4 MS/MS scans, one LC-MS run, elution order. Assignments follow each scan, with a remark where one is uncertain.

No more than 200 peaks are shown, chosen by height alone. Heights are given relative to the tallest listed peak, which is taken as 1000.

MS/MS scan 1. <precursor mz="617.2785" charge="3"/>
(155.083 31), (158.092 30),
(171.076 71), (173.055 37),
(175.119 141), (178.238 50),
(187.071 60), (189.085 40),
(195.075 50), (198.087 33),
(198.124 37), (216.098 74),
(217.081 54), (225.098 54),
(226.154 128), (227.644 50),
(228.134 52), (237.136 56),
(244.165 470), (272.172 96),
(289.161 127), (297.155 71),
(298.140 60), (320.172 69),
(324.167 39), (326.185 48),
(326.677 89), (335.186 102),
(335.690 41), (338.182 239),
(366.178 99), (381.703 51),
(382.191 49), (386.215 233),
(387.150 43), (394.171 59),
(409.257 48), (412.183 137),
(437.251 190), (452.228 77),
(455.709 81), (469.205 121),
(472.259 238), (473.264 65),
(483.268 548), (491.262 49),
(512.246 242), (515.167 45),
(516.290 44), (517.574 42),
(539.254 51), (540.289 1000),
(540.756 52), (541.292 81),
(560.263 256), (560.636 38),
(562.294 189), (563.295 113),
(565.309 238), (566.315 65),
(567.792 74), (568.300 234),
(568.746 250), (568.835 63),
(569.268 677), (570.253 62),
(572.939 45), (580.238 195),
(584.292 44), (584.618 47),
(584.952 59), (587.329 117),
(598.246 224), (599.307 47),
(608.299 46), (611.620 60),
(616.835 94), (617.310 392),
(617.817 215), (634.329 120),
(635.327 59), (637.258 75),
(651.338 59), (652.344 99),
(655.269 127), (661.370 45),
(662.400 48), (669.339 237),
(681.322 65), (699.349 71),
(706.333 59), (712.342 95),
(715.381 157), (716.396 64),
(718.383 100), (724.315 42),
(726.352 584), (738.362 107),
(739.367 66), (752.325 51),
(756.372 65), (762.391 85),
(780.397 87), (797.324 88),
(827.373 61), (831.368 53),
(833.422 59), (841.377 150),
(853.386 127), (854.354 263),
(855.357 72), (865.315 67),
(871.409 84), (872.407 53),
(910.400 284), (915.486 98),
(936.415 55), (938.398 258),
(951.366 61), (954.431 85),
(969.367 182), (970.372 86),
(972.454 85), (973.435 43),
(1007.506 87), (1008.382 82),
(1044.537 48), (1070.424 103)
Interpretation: LSHVQSQTN(deam)GGT(ph)SPMPK, 90%
From protein: Leucine-rich repeat and fibronectin type-III domain-containing protein 4 (Lrfn4, Q80XU8); Measured neutral mass: 1848.814 Da
Fragment assignments: 226.154 -> y2-H2O, 244.165 -> y2, 320.172 -> b3-H2O, 324.167 -> int. SHV, 326.677 -> b6 2+, 338.182 -> b3, 381.703 -> b7-H2O 2+, 382.191 -> b7-NH3 2+, 409.257 -> a4, 437.251 -> b4, 452.228 -> int. SHVQ, 472.259 -> y4, 473.264 -> y4 isotope, 565.309 -> b5, 566.315 -> b5 isotope, 584.618 -> precursor-H3PO4 3+, 584.952 -> precursor-H3PO4 3+ isotope, 634.329 -> b6-H2O, 635.327 -> b6-H2O isotope, 637.258 -> b12-H2O 2+, 652.344 -> b6, 699.349 -> y7-H3PO4, 756.372 -> y8-H3PO4, 762.391 -> b7-H2O, 780.397 -> b7, 797.324 -> y7, 854.354 -> y8, 855.357 -> y8 isotope, 871.409 -> y9-H3PO4, 872.407 -> y9-H3PO4 isotope, 951.366 -> y9-H2O, 969.367 -> y9, 970.372 -> y9 isotope, 972.454 -> y10-H3PO4, 1070.424 -> y10

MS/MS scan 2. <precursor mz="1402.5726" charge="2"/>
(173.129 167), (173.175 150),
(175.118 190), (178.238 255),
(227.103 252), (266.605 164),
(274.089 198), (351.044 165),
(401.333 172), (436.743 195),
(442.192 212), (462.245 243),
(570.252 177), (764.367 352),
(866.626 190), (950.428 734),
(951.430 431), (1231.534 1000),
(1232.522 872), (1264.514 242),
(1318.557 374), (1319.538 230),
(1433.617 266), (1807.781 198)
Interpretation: SLEPESQQSSAENSPS(ph)DGESSQTWR as its M+1 isotope, 85%
From protein: Protein HID1 (Hid1, Q8R1F6); Measured neutral mass: 2803.131 Da (M+1 peak)
Fragment assignments: 173.129 -> a2, 175.118 -> y1, 227.103 -> int. EP, 442.192 -> int. PESQ, 462.245 -> y3, 570.252 -> int. PESQQ, 764.367 -> y6, 950.428 -> y8, 951.430 -> y8 isotope, 1231.534 -> y11-H3PO4, 1318.557 -> y12-H3PO4

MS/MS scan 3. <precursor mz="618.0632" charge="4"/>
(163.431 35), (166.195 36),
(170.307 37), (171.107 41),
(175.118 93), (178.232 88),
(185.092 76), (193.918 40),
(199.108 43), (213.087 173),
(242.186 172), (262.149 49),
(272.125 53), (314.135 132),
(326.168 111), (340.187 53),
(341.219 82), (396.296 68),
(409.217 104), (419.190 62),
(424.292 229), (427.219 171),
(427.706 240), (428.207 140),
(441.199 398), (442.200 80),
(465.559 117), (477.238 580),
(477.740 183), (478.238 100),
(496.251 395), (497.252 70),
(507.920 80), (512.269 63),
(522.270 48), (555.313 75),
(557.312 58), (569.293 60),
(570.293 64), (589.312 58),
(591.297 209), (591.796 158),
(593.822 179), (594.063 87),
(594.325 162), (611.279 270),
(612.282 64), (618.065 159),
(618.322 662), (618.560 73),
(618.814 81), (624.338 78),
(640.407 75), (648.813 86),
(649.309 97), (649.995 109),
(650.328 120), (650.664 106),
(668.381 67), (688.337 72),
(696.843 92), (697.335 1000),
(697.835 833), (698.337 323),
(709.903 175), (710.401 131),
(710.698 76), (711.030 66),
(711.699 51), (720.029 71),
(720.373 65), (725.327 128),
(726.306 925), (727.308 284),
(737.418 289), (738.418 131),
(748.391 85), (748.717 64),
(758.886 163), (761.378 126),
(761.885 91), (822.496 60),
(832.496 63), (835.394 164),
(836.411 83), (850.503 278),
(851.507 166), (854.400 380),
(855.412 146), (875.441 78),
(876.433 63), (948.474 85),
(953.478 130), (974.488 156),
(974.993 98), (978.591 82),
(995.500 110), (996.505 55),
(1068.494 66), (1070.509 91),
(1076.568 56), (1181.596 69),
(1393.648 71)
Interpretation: KLSLPT(ph)DLKPDLDVKDN(deam)SFSR, 90%
From protein: Syntaxin-binding protein 5 (Stxbp5, Q8K400); Measured neutral mass: 2468.224 Da
Fragment assignments: 175.118 -> y1, 185.092 -> int. PD-CO, 213.087 -> int. PD, 242.186 -> b2, 262.149 -> y2, 326.168 -> int. PDL, 409.217 -> y3, 419.190 -> y7-NH3 2+, 424.292 -> b4-H2O, 427.706 -> y7 2+, 428.207 -> y7 2+ isotope, 441.199 -> int. PDLD, 442.200 -> int. PDLD isotope, 477.238 -> y8 2+, 477.740 -> y8 2+ isotope, 478.238 -> y4-H2O, 496.251 -> y4, 497.252 -> y4 isotope, 507.920 -> y13 3+, 591.297 -> y10 2+, 591.796 -> y10 2+ isotope, 611.279 -> y5, 612.282 -> y5 isotope, 618.065 -> precursor 4+, 648.813 -> y11 2+, 649.309 -> y11 2+ isotope, 688.337 -> y12-H2O 2+, 697.335 -> y12 2+, 697.835 -> y12 2+ isotope, 698.337 -> y12 2+ 2nd isotope, 709.903 -> b13-H3PO4 2+, 710.401 -> b13-H3PO4 2+ isotope, 720.373 -> b6, 726.306 -> y6, 727.308 -> y6 isotope, 737.418 -> b7-H3PO4, 738.418 -> b7-H3PO4 isotope, 758.886 -> b13 2+, 761.378 -> y13 2+, 761.885 -> y13 2+ isotope, 835.394 -> b7, 850.503 -> b8-H3PO4, 851.507 -> b8-H3PO4 isotope, 854.400 -> y7, 875.441 -> y15 2+, 948.474 -> b8, 953.478 -> y8, 978.591 -> b9-H3PO4, 1068.494 -> y9, 1076.568 -> b9, 1181.596 -> y10, 1393.648 -> y12

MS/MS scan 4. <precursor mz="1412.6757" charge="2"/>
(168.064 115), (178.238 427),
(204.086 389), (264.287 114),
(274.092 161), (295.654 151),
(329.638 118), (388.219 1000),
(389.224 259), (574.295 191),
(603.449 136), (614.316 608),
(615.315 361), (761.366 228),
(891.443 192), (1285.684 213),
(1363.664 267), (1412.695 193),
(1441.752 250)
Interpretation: KAVGSMPTAGSAGS(ph)VPENLNLFPEPGSK as its M+2 isotope, 30%; else KAVGSMPTAGS(ph)AGSVPENLNLFPEPGSK as its M+2 isotope, 15%; else KAVGSMPT(ph)AGSAGSVPENLNLFPEPGSK as its M+2 isotope, 10%
Positional isomers that this scan does not fully resolve.
Measured neutral mass: 2823.337 Da (M+2 peak)
Fragment assignments (top candidate): 388.219 -> y4, 389.224 -> y4 isotope, 574.295 -> b6, 614.316 -> y6, 615.315 -> y6 isotope, 1441.752 -> y13

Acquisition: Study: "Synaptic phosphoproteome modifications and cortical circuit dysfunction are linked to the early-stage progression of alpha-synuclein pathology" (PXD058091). Biological source: Mus musculus. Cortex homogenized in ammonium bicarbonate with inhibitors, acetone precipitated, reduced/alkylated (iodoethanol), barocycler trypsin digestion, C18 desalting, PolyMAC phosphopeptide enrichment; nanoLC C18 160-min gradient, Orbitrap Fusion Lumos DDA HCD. Conditions of this sample: strain: C57; material: sensorimotor cortex homogenate; treatment: alpha-synuclein preformed fibrils; time: 3 months post-injection; extract: phosphopeptide enrichment (PolyMAC). Proteolysis: trypsin. Instrument used: Orbitrap Fusion Lumos. Fragmentation used: HCD.